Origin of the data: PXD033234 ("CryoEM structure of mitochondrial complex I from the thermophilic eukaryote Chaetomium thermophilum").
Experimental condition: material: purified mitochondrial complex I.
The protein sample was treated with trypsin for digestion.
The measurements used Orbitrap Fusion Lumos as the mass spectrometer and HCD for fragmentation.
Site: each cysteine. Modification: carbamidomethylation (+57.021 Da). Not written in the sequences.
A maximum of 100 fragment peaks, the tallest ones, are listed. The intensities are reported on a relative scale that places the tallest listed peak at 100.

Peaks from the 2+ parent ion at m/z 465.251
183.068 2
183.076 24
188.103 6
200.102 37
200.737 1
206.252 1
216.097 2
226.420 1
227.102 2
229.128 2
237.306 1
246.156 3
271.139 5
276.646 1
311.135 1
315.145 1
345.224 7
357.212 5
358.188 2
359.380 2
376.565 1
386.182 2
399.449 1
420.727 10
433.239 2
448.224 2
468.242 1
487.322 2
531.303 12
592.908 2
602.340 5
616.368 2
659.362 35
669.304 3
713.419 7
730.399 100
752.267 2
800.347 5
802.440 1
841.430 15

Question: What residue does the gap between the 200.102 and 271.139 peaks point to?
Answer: The gap amounts to 71.037; the matching residue is alanine (A) at residue mass 71.037.

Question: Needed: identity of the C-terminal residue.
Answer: R (arginine).

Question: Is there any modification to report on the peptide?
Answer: No.

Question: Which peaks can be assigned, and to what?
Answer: 246.156 -> y2 +AR, 345.224 -> y3 +V, 531.303 -> y4 +W, 602.340 -> y5 +A, 659.362 -> y6 +G, 730.399 -> y7 +A, 200.102 -> b2 +AQ, 271.139 -> b3 +A, 229.128 -> y2-NH3, 841.430 -> y8-NH3, 183.076 -> b2-NH3, 311.135 -> b4-NH3, 315.145 -> int(GAW), 386.182 -> int(AGAW)

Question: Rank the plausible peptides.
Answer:
  AQAGAWVAR 0.99

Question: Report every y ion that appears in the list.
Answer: y2, y3, y4, y5, y6 and y7.